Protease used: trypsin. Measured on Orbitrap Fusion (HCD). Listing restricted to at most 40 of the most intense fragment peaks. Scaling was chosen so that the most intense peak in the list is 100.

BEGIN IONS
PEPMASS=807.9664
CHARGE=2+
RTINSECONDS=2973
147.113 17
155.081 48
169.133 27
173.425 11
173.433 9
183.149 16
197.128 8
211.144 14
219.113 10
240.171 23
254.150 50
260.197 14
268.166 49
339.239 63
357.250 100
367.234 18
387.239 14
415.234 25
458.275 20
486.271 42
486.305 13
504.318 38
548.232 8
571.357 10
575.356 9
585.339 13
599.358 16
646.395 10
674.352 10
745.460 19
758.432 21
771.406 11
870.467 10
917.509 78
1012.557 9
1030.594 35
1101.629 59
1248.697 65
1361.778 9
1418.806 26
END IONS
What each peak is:
147.113 y1 +K
260.197 y2 +L
357.250 y3 +P
504.318 y4 +F
575.356 y5 +A
646.395 y6 +A
745.460 y7 +V
917.509 y9 +GD
1030.594 y10 +I
1101.629 y11 +A
1248.697 y12 +F
1361.778 y13 +I
1418.806 y14 +G
758.432 y15^2 +P
197.128 b2 +VP
254.150 b3 +G
367.234 b4 +I
585.339 b6 +FA
870.467 b9 +IGD
339.239 y3-H2O
486.305 y4-H2O
169.133 a2
155.081 internal-PG
183.149 internal-PL-CO
211.144 internal-PL
219.113 internal-FA
268.166 internal-PGI
415.234 internal-PGIF
486.271 internal-PGIFA
599.358 internal-PGIFAI
Proposed sequence: VPGIFAIGDVAAFPLK (0.99)
Modified residues: none
Monoisotopic mass: 1613.9181 Da
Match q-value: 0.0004
Stretches of unproven order: G8-D9